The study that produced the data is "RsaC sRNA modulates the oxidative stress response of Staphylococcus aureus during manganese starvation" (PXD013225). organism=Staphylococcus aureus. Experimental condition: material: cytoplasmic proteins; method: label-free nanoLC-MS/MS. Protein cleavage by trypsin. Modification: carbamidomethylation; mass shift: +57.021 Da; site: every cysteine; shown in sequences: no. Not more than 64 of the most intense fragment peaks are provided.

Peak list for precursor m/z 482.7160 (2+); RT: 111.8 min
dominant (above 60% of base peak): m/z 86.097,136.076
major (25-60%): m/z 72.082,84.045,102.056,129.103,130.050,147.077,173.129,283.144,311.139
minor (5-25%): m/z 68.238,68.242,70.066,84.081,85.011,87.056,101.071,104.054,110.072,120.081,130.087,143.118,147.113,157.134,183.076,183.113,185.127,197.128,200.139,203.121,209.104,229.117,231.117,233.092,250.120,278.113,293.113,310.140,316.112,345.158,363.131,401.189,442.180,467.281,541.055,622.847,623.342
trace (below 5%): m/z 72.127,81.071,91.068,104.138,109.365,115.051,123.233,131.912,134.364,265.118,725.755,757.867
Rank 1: YFMVNYQ [80%]
Precursor neutral mass: 963.417 Da
Peak identities: 72.082: imm(V), 84.045: imm(Q-NH3), 87.056: imm(N), 101.071: imm(Q), 104.054: imm(M), 120.081: imm(F), 130.050: y1-NH3, 136.076: imm(Y), 147.077: y1, 283.144: a2, 293.113: y2-NH3, 310.140: y2, 311.139: b2, 345.158: int. MVN, 442.180: b3